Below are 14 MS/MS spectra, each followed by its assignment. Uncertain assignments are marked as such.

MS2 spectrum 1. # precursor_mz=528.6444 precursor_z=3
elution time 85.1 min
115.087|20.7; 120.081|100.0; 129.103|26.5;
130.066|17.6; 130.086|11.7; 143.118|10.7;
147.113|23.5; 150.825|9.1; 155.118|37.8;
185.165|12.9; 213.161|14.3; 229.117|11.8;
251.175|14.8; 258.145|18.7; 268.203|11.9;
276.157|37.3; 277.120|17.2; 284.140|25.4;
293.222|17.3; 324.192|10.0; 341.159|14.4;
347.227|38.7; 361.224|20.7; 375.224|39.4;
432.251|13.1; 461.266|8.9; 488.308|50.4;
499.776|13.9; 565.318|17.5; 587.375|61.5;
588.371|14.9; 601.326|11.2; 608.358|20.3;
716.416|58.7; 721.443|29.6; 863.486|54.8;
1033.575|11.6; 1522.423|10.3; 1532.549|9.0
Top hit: [+26.0157]-LKPWGLFEVLVEK 0.70
Assigned peaks: 147.113: y1 | 276.157: y2 | 375.224: y3 | 488.308: y4 | 587.375: y5 | 716.416: y6 | 863.486: y7 | 432.251: y7²⁺ | 1033.575: y9 | 268.203: b2 | 608.358: b5 | 721.443: b6 | 361.224: b6²⁺ | 129.103: y1-H2O | 130.086: y1-NH3 | 258.145: y2-H2O | 130.066: y2-NH3²⁺ | 601.326: y10-H2O²⁺ | 251.175: b2-NH3 | 185.165: internal VL-CO | 213.161: internal VL | 229.117: internal EV | 277.120: internal FE | 284.140: internal PW | 341.159: internal PWG | 120.081: F immonium

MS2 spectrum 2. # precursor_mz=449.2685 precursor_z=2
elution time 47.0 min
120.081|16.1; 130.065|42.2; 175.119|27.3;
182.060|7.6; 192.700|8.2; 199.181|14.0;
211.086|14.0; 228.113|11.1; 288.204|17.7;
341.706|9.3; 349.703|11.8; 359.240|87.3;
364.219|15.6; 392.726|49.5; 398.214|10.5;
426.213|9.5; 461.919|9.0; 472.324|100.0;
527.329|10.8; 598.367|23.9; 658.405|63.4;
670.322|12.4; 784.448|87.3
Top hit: LGS[-18.0106]WLAIR 0.90
Share of listed intensity explained: 69%
Assigned peaks: 175.119: y1 | 288.204: y2 | 359.240: y3 | 472.324: y4 | 658.405: y5 | 364.219: y6²⁺ | 784.448: y7 | 392.726: y7²⁺ | 426.213: b4

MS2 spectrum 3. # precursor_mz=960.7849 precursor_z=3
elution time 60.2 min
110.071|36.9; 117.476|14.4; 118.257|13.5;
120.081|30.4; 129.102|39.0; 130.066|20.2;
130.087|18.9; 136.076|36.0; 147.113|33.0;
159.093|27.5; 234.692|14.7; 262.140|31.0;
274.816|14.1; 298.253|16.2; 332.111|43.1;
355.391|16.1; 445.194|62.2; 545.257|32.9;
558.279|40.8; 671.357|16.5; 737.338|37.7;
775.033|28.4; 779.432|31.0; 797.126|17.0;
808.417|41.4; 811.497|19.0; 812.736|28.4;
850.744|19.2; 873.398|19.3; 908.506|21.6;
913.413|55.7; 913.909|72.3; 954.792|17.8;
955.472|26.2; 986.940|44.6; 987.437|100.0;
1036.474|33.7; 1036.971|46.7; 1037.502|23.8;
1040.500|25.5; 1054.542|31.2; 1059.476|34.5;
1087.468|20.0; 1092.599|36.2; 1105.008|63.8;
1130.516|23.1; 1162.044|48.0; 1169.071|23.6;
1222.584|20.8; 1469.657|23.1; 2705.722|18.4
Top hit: DSELLIHVFPC[+57.0215]VPERPGMPC[+57.0215]PGEDK via the M+1 peak 0.35
Assigned peaks: 147.113: y1 | 262.140: y2 | 545.257: y5 | 1087.468: y10 | 1469.657: y13 | 913.413: y16²⁺ | 986.940: y17²⁺ | 1036.474: y18²⁺ | 1105.008: y19²⁺ | 332.111: b3 | 445.194: b4 | 558.279: b5 | 671.357: b6 | 808.417: b7 | 1054.542: b9 | 129.102: y1-H2O | 130.087: y1-NH3 | 954.792: parent-NH3³⁺ | 110.071: H immonium | 120.081: F immonium | 913.909: y16²⁺ iso1 | 987.437: y17²⁺ iso1 | 1036.971: y18²⁺ iso1

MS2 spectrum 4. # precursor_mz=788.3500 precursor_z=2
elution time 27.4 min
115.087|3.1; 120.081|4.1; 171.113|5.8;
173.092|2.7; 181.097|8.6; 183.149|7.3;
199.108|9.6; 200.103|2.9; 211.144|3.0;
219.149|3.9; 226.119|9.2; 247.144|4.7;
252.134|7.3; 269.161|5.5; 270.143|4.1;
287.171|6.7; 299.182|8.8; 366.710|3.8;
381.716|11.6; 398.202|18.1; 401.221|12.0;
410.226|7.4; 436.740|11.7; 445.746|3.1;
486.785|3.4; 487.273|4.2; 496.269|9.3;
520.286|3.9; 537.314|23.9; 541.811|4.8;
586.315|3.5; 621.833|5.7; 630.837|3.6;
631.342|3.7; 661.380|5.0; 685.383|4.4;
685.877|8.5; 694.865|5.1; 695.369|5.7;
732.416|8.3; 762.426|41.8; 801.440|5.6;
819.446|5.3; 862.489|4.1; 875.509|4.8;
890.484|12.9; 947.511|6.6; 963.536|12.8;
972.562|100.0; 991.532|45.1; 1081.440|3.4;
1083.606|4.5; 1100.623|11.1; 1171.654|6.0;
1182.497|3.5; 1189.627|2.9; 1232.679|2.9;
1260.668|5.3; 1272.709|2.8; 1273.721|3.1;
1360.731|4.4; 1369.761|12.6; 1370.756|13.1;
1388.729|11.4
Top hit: VFFTC[+57.0215]NAC[+57.0215]GE[+57.0215]SVK 0.35
Assigned peaks: 1081.440: y9 | 1182.497: y10 | 247.144: b2 | 219.149: a2 | 120.081: F immonium

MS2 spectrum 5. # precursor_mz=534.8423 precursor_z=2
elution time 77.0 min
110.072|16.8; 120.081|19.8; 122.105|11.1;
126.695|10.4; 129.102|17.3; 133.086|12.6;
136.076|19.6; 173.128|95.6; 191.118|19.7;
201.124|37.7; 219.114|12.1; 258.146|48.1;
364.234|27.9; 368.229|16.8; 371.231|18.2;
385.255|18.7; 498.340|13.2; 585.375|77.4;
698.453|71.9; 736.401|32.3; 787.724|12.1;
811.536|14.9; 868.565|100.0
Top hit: SLGLLSLPLR 0.99
Share of listed intensity explained: 71%
Assigned peaks: 385.255: y3 | 498.340: y4 | 585.375: y5 | 698.453: y6 | 811.536: y7 | 868.565: y8 | 201.124: b2 | 258.146: b3 | 371.231: b4 | 368.229: y3-NH3 | 173.128: a2

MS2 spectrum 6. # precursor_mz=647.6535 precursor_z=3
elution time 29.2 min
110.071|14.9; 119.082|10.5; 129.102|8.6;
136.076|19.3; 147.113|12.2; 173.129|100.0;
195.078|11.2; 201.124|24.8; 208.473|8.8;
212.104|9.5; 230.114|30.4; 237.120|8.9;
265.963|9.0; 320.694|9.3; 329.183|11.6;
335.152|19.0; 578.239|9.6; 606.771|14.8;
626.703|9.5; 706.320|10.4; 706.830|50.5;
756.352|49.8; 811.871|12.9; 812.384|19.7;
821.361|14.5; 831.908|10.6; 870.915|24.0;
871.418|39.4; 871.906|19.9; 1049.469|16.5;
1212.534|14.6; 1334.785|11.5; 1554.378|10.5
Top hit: SITQVSIYEVDKQDC[+57.0215]R 0.99
Share of listed intensity explained: 73%
Assigned peaks: 335.152: y2 | 578.239: y4 | 706.320: y5 | 821.361: y6 | 1049.469: y8 | 1212.534: y9 | 606.771: y9²⁺ | 706.830: y11²⁺ | 756.352: y12²⁺ | 870.915: y14²⁺ | 201.124: b2 | 811.871: y13-NH3²⁺ | 173.129: a2 | 212.104: internal TQ-H2O | 230.114: internal TQ | 329.183: internal TQV | 136.076: Y immonium | 871.418: y14²⁺ iso1

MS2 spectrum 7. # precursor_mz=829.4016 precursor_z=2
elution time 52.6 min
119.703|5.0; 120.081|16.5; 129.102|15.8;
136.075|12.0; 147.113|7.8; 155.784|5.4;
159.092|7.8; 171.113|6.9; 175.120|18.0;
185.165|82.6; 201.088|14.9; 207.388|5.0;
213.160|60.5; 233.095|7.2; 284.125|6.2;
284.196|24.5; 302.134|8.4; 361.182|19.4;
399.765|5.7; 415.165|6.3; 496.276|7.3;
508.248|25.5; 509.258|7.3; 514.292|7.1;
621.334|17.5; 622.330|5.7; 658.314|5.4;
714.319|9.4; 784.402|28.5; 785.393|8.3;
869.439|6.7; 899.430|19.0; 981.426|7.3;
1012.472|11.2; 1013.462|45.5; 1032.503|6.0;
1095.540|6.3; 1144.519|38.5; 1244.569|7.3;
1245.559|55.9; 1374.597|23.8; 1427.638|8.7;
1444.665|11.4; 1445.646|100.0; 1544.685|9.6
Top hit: IVAETMNN[+0.9840]YLFGER 0.98
Share of listed intensity explained: 83%
Assigned peaks: 175.120: y1 | 361.182: y3 | 508.248: y4 | 621.334: y5 | 784.402: y6 | 899.430: y7 | 1013.462: y8 | 1144.519: y9 | 1245.559: y10 | 1374.597: y11 | 1445.646: y12 | 1544.685: y13 | 213.160: b2 | 284.196: b3 | 514.292: b5 | 1427.638: y12-H2O | 714.319: y12-H2O²⁺ | 496.276: b5-H2O | 185.165: a2 | 171.113: internal VA | 201.088: internal AE | 233.095: internal TM | 284.125: internal AET-H2O | 302.134: internal AET | 120.081: F immonium | 136.075: Y immonium

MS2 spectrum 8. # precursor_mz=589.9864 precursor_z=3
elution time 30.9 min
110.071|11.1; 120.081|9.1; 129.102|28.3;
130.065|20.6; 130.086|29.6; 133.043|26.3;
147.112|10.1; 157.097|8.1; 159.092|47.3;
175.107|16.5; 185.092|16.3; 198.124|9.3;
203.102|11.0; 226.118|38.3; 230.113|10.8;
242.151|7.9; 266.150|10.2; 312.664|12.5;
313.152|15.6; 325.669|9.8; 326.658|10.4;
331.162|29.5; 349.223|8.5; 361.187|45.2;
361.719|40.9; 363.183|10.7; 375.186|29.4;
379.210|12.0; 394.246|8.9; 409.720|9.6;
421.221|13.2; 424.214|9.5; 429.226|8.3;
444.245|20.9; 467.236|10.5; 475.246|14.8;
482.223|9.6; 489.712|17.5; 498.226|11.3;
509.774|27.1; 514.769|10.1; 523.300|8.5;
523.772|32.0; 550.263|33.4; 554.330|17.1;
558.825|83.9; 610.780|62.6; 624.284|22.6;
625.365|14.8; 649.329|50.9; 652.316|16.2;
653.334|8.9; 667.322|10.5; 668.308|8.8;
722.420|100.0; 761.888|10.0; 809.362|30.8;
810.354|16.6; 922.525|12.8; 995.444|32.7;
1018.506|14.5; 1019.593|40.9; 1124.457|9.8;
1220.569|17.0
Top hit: M[+15.9949]E[-18.0106]KPPAPPSLPAGPPGVK 0.80
Assigned peaks: 147.112: y1 | 554.330: y6 | 625.365: y7 | 722.420: y8 | 361.719: y8²⁺ | 922.525: y10 | 1019.593: y11 | 558.825: y12²⁺ | 652.316: b6 | 326.658: b6²⁺ | 375.186: b7²⁺ | 467.236: b9²⁺ | 523.772: b10²⁺ | 761.888: b16²⁺ | 129.102: y1-H2O | 130.086: y1-NH3 | 514.769: b10-H2O²⁺ | 226.118: internal PAG | 266.150: internal PPA | 394.246: internal KPPA

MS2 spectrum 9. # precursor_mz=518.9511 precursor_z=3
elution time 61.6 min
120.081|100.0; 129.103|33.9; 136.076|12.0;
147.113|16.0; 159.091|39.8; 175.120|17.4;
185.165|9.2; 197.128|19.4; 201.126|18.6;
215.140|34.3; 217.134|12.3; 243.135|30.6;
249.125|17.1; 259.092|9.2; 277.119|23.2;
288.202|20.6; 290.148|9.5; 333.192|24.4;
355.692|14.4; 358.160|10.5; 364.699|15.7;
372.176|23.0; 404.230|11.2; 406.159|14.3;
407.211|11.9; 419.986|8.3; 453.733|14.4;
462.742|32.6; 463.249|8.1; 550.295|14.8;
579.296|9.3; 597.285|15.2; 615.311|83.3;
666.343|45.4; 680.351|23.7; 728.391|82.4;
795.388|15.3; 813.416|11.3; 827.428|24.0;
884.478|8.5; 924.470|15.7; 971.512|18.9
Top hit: IEEVLSGVLDT[-18.0106]ELR 0.35; alternatively IEEVLSGVLD[-18.0106]TELR 0.30; alternatively IEEVLSGVLDTE[-18.0106]LR 0.20
The site of the modification is ambiguous.
Assigned peaks, assuming the first: 175.120: y1 | 288.202: y2 | 615.311: y5 | 364.699: y6²⁺ | 884.478: y8 | 971.512: y9 | 243.135: b2 | 372.176: b3 | 728.391: b7 | 355.692: y6-H2O²⁺ | 215.140: a2 | 358.160: internal EEV

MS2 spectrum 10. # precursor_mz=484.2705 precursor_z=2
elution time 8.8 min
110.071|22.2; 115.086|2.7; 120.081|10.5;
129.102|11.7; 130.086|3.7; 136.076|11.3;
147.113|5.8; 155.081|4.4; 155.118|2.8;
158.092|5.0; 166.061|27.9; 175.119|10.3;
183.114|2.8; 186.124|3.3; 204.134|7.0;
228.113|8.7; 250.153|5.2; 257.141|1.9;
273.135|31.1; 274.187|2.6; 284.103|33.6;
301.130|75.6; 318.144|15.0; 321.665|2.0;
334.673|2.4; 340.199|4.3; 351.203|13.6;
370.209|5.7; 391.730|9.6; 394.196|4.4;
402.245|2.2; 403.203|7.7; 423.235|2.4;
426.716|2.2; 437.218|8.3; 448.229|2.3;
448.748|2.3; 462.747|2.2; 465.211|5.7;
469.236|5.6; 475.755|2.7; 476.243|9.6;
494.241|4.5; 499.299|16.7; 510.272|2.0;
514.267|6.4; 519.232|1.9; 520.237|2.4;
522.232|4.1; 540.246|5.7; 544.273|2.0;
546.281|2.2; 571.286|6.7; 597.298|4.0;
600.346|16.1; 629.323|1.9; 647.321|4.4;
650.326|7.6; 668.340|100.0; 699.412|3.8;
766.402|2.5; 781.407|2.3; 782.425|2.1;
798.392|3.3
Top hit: ANT[-18.0106]VTPAVGR 0.40
Assigned peaks: 175.119: y1 | 402.245: y4 | 499.299: y5 | 250.153: y5²⁺ | 600.346: y6 | 699.412: y7 | 391.730: y8²⁺ | 448.748: y9²⁺ | 469.236: b5 | 158.092: a2 | 475.755: parent-NH3²⁺

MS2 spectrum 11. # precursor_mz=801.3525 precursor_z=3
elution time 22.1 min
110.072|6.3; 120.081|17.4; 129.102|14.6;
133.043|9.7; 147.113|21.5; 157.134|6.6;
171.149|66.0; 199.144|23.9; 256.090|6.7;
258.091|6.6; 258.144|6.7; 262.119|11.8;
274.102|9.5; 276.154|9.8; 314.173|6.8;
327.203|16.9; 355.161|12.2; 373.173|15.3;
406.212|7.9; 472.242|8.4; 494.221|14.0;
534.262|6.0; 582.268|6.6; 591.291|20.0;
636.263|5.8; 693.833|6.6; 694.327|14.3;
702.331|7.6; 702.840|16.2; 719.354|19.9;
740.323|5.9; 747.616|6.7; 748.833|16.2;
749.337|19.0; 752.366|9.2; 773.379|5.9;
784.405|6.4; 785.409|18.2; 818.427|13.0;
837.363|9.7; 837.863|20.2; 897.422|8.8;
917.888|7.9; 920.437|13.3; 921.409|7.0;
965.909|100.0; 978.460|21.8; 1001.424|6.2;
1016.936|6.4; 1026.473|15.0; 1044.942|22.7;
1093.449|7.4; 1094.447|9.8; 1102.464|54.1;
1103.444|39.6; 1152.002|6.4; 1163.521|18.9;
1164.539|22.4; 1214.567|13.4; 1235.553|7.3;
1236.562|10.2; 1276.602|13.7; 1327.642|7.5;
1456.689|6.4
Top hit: VVDGTPC[+57.0215]SPDSTSVC[+57.0215]VQGQC[+57.0215]VK and a sodium ion in place of a proton (+21.982 Da), position not fixed by the fragments 0.90
Assigned peaks: 147.113: y1 | 406.212: y3 | 534.262: y4 | 591.291: y5 | 719.354: y6 | 818.427: y7 | 978.460: y8 | 1164.539: y10 | 837.363: y15²⁺ | 965.909: y17²⁺ | 1044.942: y19²⁺ | 1102.464: y20²⁺ | 1152.002: y21²⁺ | 199.144: b2 | 314.173: b3 | 472.242: b5 | 129.102: y1-H2O | 702.331: y6-NH3 | 1093.449: y20-H2O²⁺ | 171.149: a2 | 258.091: internal PC[+57.0215] | 274.102: internal DGT | 373.173: internal VDGT | 133.043: C(cam) immonium

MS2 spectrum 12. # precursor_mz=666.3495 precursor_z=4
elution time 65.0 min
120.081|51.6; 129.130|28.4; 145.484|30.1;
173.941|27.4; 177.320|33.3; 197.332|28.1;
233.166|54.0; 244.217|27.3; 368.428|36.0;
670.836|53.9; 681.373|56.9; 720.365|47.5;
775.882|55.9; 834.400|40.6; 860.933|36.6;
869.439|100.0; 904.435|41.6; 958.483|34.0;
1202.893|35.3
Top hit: M[+15.9949]HILLGLMGLQVGELHGN[+0.9840]LSQTQR 0.40; alternatively M[+15.9949]HILLGLMGLQVGELHGNLSQTQ[+0.9840]R 0.10; alternatively M[+15.9949]HILLGLMGLQVGELHGNLSQ[+0.9840]TQR 0.05
The site of the modification is ambiguous.
Assigned peaks, assuming the first: 904.435: y8 | 670.836: y12²⁺ | 720.365: y13²⁺ | 869.439: y16²⁺ | 681.373: b6 | 775.882: y14-NH3²⁺ | 860.933: y16-NH3²⁺

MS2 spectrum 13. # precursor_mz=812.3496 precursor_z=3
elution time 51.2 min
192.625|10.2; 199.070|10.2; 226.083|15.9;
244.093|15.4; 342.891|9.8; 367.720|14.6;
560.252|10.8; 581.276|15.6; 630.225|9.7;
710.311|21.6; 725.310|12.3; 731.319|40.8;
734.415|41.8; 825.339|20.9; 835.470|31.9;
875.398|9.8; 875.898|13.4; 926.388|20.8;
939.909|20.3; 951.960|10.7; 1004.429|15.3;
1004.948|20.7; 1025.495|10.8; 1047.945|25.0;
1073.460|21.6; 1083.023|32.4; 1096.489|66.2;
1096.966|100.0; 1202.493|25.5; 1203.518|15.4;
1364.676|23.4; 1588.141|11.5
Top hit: ENPSEEAQNLVEFTDEEGYGR, carrying a sodium ion in place of a proton (+21.982 Da) at an undetermined site 0.90
Assigned peaks: 581.276: y5 | 710.311: y6 | 825.339: y7 | 926.388: y8 | 1073.460: y9 | 1202.493: y10 | 939.909: y16²⁺ | 1004.429: y17²⁺ | 1047.945: y18²⁺ | 1096.489: y19²⁺ | 731.319: y19³⁺ | 244.093: b2 | 226.083: b2-H2O

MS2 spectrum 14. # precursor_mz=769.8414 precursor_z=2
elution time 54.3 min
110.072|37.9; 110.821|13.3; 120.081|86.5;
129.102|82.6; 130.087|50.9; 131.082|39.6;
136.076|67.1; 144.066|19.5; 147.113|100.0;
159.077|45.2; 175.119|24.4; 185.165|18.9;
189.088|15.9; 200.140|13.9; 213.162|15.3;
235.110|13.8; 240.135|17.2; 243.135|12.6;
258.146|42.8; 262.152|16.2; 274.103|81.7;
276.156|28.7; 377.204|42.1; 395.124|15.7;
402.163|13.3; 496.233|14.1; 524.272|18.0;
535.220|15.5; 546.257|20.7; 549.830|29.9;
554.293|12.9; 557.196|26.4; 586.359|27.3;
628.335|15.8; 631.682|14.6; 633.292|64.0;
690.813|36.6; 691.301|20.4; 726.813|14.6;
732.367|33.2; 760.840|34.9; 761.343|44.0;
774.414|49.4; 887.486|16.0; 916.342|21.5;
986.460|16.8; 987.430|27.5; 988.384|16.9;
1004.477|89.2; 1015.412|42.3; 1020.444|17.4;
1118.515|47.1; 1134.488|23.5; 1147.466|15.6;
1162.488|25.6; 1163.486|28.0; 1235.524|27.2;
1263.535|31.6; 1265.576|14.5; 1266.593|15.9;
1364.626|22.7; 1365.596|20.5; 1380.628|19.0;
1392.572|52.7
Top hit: SADFNPDFVFTEK, carrying a sodium ion in place of a proton (+21.982 Da) at an undetermined site 0.90
Assigned peaks: 147.113: y1 | 276.156: y2 | 377.204: y3 | 524.272: y4 | 1004.477: y8 | 1118.515: y9 | 1265.576: y10 | 633.292: y10²⁺ | 1380.628: y11 | 690.813: y11²⁺ | 159.077: b2 | 274.103: b3 | 535.220: b5 | 916.342: b8 | 1015.412: b9 | 1162.488: b10 | 1263.535: b11 | 1392.572: b12 | 129.102: y1-H2O | 130.087: y1-NH3 | 258.146: y2-H2O | 986.460: y8-H2O | 987.430: y8-NH3 | 131.082: a2 | 1134.488: a10 | 760.840: parent-H2O²⁺ | 761.343: parent-NH3²⁺ | 120.081: F immonium | 1163.486: b10 iso1

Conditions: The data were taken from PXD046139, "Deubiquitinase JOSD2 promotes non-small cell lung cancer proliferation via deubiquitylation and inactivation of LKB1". Organism of origin: Homo sapiens. The study asks how the deubiquitinase JOSD2 promotes non-small cell lung cancer growth, and it identifies LKB1 as a substrate whose kinase activity JOSD2 suppresses. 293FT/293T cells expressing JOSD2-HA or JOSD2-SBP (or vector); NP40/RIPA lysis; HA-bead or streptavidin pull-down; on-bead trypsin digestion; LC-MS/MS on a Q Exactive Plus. Recorded for this sample: material: cell lysate affinity pull-down. Digested with trypsin. Data were collected with HCD fragmentation on Q Exactive Plus.